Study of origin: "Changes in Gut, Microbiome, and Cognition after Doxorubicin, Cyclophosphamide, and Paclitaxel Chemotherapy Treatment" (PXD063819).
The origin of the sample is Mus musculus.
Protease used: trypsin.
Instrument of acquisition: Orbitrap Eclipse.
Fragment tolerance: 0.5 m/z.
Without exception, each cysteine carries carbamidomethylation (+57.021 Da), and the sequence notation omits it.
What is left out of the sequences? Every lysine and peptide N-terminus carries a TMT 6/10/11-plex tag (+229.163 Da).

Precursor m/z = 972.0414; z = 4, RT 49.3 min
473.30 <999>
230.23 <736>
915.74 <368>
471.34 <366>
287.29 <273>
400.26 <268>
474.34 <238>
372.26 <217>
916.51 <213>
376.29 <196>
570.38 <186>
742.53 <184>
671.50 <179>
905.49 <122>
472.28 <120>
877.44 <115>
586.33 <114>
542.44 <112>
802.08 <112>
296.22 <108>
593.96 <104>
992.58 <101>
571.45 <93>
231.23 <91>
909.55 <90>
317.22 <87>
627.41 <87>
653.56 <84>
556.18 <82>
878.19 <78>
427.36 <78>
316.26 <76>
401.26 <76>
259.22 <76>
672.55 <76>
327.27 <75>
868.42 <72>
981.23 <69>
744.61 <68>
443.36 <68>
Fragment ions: a1 = 259.22 | b1 = 287.29 | a2 = 372.26 | y1 = 376.29 | b2 = 400.26 | b2 isotope = 401.26 | a3 = 443.36 | b3 = 471.34 | b3 isotope = 472.28 | y2 = 473.30 | y2 isotope = 474.34 | a4 = 542.44 | b4 = 570.38 | b4 isotope = 571.45 | y3 = 586.33 | b5 = 671.50 | b5 isotope = 672.55 | b6 = 742.53 | b19+++ = 802.08 | b7 = 905.49 | b22+++ = 915.74 | b8 = 992.58
First choice: GIAVTAYSPLGSPDRPYAKPEDPVVMEIPK [0.99]
Modifications: only the fixed ones
Explained intensity: 66%
Backbone bonds with an ion: 13 of 29
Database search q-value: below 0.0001
From protein: Aldo-keto reductase family 1 member B7 (Akr1b7, P21300)
Location: 204-233
Taxon: Mus musculus
Stretches of unproven order: P9-K19, P20-D22, P23-E27